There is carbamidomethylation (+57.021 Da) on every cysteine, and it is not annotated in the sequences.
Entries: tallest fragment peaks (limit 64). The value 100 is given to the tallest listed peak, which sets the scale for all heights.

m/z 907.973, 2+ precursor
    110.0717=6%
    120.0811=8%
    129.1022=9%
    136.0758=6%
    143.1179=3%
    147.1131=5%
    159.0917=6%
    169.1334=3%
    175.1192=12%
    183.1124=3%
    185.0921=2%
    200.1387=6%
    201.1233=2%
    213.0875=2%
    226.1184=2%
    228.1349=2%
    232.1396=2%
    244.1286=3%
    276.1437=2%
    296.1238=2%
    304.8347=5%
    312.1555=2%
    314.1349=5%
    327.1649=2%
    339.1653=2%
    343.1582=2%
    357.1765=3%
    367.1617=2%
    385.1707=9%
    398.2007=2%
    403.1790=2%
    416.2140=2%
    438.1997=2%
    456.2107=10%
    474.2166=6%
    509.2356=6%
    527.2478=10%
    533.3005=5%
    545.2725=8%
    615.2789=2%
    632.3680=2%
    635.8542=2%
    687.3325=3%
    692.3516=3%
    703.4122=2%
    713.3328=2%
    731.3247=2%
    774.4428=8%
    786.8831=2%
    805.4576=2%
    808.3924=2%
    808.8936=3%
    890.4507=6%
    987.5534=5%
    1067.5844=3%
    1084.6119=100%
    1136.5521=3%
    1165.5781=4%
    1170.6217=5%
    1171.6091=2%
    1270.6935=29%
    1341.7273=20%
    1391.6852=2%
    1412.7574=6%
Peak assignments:
159.0917  Imm-W
175.1192  y1
183.1124  int. SI-H2O
201.1233  int. SI
213.0875  b2-H2O
226.1184  int. TAA-H2O
232.1396  y2
244.1286  int. TAA
314.1349  b3-H2O
385.1707  b4-H2O
403.1790  b4
456.2107  b5-H2O
474.2166  b5
527.2478  b6-H2O
533.3005  y5
632.3680  y6
635.8542  y12++
703.4122  y7
713.3328  b7-H2O
731.3247  b7
774.4428  y8
987.5534  y10
1067.5844  y11-NH3
1084.6119  y11
1165.5781  b12-H2O
1270.6935  y12
1341.7273  y13
1412.7574  y14
Top candidate: ETTAAAWPNVAAVSITGR (prob. 99%)
Molecular formula: C79H127N23O26 | Calculated mass: 1813.9323 Da | Explained intensity: 68% | Protein: Triokinase/FMN cyclase (TKFC, Q3LXA3) | Protein's organism: Homo sapiens | Order taken from the database: E1-A4, N9-V10, S14-T16

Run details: Sample from Homo sapiens. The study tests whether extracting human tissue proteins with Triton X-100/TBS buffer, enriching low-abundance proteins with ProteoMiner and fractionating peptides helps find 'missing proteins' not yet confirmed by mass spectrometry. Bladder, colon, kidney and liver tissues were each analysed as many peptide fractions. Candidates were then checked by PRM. Sample details: material: liver tissue; method: LC-MS/MS, Q Exactive HF. Fragmentation used: HCD.